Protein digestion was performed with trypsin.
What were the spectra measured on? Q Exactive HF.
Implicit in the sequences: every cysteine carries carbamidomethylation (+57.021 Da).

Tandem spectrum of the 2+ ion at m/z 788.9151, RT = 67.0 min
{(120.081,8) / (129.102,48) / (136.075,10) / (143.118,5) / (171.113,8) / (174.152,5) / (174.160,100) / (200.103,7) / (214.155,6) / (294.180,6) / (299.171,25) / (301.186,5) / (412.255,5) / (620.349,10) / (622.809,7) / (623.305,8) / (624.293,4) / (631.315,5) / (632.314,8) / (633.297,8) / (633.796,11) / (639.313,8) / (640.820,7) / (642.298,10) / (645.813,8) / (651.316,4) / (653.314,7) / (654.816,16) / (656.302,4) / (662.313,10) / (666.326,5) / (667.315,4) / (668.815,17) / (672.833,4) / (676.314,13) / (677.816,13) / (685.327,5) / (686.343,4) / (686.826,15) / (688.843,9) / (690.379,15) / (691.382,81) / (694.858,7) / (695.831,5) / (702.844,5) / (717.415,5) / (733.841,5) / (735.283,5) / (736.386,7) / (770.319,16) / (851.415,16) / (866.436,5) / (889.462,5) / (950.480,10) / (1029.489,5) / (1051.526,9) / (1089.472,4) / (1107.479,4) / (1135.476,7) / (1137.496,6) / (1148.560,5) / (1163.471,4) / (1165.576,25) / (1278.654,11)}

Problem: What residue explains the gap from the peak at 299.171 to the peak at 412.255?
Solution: Measured gap 113.084 versus residue mass 113.084: a match to leucine or isoleucine (L/I).

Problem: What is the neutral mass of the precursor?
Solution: That works out to 1575.816 Da: (m/z − 1.00728) × 2.

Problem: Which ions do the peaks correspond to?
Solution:
120.081: F immonium
129.102: y1-H2O
143.118: a2
171.113: b2
294.180: y2
299.171: b3
412.255: b4
623.305: y5
631.315: y11-NH3++
694.858: y12-H2O++
736.386: y6
851.415: y7
950.480: y8
1051.526: y9
1165.576: y10
1278.654: y11

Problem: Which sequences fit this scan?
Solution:
* VAQINTVDLDDVFK | very high, 99%

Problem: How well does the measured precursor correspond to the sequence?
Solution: The calculated value is m/z 788.9145, and the resulting error is +0.8 ppm.

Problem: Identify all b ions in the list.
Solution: b2, b3 and b4.